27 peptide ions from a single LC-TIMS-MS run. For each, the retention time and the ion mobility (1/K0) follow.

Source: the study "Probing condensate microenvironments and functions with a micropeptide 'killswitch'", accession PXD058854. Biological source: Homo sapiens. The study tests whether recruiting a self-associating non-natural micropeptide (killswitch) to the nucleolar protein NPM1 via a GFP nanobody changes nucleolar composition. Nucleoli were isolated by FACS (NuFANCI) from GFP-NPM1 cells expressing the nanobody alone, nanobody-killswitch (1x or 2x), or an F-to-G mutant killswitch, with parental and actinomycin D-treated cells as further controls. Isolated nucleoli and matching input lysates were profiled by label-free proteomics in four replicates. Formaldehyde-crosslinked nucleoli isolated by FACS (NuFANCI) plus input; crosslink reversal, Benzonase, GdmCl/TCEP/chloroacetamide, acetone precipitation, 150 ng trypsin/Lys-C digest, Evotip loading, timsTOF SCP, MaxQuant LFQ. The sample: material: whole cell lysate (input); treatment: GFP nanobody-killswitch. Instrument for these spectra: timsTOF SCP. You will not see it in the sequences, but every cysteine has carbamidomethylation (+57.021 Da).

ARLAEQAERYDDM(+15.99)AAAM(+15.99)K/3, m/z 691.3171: 28.2 min, 1/K0 0.912
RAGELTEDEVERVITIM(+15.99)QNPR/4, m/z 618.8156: 47.3 min, 1/K0 0.866
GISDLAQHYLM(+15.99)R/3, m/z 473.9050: 37.0 min, 1/K0 0.754
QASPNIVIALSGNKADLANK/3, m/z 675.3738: 38.2 min, 1/K0 0.987
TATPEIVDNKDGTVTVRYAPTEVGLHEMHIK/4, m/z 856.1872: 36.9 min, 1/K0 1.100
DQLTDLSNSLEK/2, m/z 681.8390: 35.3 min, 1/K0 0.987
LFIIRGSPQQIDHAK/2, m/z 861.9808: 28.8 min, 1/K0 1.141
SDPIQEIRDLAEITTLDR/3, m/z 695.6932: 57.5 min, 1/K0 0.934
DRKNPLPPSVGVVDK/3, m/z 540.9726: 24.9 min, 1/K0 0.773
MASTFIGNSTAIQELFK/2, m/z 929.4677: 54.5 min, 1/K0 1.149
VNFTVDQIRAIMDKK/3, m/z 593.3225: 41.7 min, 1/K0 0.849
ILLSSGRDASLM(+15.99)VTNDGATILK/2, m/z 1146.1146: 40.2 min, 1/K0 1.331
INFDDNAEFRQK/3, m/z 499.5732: 25.3 min, 1/K0 0.786
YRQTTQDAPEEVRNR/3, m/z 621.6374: 12.4 min, 1/K0 0.884
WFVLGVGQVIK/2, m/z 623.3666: 52.1 min, 1/K0 0.942
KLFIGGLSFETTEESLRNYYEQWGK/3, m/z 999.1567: 54.7 min, 1/K0 1.137
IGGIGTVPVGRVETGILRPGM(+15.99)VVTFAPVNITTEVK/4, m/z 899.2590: 52.8 min, 1/K0 1.136
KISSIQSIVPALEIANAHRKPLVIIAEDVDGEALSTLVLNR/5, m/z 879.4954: 60.1 min, 1/K0 1.014
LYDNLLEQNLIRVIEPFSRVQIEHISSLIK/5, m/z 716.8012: 62.7 min, 1/K0 0.930
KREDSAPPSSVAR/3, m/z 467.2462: 11.1 min, 1/K0 0.822
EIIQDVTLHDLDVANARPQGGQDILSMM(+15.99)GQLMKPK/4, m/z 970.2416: 53.4 min, 1/K0 1.154
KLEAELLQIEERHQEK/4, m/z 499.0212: 28.8 min, 1/K0 0.746
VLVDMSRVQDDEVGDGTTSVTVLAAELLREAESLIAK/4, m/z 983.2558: 64.6 min, 1/K0 1.215
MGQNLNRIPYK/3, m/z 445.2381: 22.1 min, 1/K0 0.712
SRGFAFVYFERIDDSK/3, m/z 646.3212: 41.8 min, 1/K0 0.920
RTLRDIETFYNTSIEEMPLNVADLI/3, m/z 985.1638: 62.3 min, 1/K0 1.053
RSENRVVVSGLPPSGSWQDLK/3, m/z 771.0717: 35.1 min, 1/K0 0.919